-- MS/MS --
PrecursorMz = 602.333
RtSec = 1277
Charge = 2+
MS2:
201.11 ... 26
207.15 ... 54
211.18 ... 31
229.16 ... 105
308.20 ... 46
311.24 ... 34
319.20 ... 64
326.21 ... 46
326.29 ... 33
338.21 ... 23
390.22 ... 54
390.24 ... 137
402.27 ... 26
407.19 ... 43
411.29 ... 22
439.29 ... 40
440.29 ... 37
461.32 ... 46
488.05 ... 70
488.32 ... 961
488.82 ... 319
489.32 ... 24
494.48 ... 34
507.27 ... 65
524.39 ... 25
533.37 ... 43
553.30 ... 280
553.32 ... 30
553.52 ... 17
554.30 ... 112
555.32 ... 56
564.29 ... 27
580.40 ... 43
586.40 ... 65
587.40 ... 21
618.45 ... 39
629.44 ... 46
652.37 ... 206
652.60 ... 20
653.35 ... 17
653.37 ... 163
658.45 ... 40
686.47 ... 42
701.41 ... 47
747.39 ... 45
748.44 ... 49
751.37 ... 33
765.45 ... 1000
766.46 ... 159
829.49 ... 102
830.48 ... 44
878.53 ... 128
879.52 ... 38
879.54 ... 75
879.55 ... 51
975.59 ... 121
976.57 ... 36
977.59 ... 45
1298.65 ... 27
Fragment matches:
201.11,a2
211.18,b2-H2O
229.16,b2
308.20,b3-H2O
319.20,y3
326.21,b3
390.24,y4
411.29,a4
439.29,b4
488.32,y9++
524.39,a5
553.30,y5
652.37,y6
747.39,y7-H2O
748.44,y7-NH3
765.45,y7
766.46,y7 isotope
878.53,y8
879.52,y8 isotope
975.59,y9
976.57,y9 isotope
Rank 1: DLPILVYAGDK
Probability: 0.99
Modifications: none | Formula: C56H90N12O17 | Bond coverage: 7 of 10 | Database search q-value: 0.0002 | Source protein: Carboxypeptidase Y (PRC1, P00729) | Organism: Saccharomyces cerevisiae | Peptide ends: one end was not made by the enzyme | Residues whose order the peaks leave open: D1-L2, G9-K11

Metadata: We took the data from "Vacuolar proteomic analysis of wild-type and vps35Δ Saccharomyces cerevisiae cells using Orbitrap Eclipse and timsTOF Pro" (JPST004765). The biological material was derived from Saccharomyces cerevisiae. Sample details: strain: BY4741; material: isolated vacuoles; genotype: wild type; time: stationary phase. Protease for the digest: trypsin. Low-resolution MS/MS; allow 0.5 m/z on fragment masses.